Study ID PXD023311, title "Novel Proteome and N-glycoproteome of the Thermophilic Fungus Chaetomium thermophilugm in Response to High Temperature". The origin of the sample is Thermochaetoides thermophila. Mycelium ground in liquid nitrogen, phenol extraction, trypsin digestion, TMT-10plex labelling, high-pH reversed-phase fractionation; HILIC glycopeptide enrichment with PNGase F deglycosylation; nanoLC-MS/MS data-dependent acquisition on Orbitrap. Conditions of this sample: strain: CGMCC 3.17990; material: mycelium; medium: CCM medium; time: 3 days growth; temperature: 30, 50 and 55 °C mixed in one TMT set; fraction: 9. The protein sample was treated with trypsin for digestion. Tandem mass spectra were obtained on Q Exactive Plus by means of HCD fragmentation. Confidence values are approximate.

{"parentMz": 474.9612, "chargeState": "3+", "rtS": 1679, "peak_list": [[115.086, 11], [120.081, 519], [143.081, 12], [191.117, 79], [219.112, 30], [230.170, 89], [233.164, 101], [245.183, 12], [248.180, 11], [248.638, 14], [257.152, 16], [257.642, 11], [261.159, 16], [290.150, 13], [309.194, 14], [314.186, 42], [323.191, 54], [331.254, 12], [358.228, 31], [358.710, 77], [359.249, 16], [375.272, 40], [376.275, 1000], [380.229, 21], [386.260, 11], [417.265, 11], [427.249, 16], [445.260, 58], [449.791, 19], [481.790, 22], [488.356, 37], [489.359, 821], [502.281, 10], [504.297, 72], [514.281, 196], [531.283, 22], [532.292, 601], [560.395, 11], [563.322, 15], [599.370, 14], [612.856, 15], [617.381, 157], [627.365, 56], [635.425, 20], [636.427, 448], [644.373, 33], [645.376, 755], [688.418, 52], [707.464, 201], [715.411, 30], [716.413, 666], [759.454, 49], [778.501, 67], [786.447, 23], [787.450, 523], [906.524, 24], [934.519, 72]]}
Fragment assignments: 115.09 AA-CO internal | 120.08 immonium F | 143.08 AA internal | 191.12 AF-CO internal | 219.11 AF internal | 230.17 whole tag | 233.16 FI-CO internal | 245.18 y2(2+) | 261.16 FI internal | 290.15 AAF internal | 358.23 b2 | 359.25 y1-NH3 | 376.28 y1 | 417.27 a3 | 427.25 b3-H2O | 445.26 b3 | 489.36 y2 | 504.30 a4 | 514.28 b4-H2O | 532.29 b4 | 617.38 a5 | 627.37 b5-H2O | 636.43 y3 | 645.38 b5 | 688.42 a6 | 707.46 y4 | 716.41 b6 | 759.45 a7 | 778.50 y5 | 787.45 b7 | 906.52 a8 | 934.52 b8
Putative peptide: (tmt)-GASSLAAFIK(tmt) [very strong]
Modifications: a TMT 6/10/11-plex tag on the N-terminus and a TMT 6/10/11-plex tag on K10
Molecular formula: C60[13C]8H113N13[15N]2O17
Theoretical neutral mass: 1421.8648 Da
Precursor error: -2.1 ppm
Bond coverage: 8 of 9
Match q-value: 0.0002
Protein match: Peptidase M20 dimerisation domain-containing protein (CTHT_0031810, G0S4V5)
Taxon: Chaetomium thermophilum
Order not shown by the fragments: G1-A2